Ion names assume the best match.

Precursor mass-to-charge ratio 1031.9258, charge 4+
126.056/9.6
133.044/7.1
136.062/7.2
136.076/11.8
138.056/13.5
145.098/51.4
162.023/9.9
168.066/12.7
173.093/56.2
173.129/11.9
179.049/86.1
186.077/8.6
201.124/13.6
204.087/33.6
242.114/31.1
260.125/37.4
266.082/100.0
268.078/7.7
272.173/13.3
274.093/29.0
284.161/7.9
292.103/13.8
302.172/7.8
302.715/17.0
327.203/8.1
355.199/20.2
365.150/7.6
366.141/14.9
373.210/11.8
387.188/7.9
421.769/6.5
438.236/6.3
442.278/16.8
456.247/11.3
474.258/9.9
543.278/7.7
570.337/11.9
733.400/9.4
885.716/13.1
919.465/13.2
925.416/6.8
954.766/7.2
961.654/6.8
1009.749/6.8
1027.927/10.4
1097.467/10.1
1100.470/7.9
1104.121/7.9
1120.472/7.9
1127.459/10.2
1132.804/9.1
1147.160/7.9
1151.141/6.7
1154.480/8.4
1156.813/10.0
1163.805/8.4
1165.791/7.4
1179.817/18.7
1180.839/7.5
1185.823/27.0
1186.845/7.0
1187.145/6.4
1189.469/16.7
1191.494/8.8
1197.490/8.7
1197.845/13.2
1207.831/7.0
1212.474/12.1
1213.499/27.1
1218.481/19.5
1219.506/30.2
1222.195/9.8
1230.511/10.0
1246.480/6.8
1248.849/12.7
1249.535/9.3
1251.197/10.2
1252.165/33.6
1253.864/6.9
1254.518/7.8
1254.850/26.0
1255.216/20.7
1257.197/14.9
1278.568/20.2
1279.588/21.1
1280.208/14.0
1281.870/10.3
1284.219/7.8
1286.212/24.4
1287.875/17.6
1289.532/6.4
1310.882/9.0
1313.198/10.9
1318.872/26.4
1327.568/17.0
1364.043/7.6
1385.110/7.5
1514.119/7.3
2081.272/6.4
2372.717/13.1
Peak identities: no ion series assigned
Proposed peptide: unidentified

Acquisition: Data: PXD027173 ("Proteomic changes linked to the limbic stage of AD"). This sample is of Homo sapiens origin. Sample details: material: brain tissue, perirhinal cortex; clinical group: Alzheimer's disease (Braak stage III-IV); extract: Fe(III)-IMAC phosphopeptide enrichment. Digestion protease: trypsin. The instrument was Q Exactive HF, and the fragmentation method was HCD.